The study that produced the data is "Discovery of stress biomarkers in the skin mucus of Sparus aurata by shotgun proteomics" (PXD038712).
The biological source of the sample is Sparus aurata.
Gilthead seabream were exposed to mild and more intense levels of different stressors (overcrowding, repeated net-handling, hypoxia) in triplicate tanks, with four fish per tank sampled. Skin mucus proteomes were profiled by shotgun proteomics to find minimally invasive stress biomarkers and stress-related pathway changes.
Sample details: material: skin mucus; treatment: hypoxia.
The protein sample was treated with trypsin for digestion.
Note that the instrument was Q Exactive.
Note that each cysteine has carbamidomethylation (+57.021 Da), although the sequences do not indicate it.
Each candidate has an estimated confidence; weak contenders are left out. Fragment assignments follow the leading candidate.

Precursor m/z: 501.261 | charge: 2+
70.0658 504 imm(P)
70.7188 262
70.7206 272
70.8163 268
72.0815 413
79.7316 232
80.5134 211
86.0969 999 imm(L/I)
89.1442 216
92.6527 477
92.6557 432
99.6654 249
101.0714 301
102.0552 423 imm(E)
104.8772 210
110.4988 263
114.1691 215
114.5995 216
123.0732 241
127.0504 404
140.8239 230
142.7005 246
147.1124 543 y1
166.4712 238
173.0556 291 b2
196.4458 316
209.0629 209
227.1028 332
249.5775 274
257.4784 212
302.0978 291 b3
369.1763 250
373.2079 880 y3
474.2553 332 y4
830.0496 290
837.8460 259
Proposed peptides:
1) GDEILTPEK (secure, 99%)
Calculated monoisotopic mass: 1000.5077 Da; Explained intensity: 36%; Backbone bonds with an ion: 5 of 8; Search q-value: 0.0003; From protein: Ig-like domain-containing protein (A0A671USN8); Location: 397-405; Organism: Sparus aurata; Residues the ladder does not order: G1-D2, P7-E8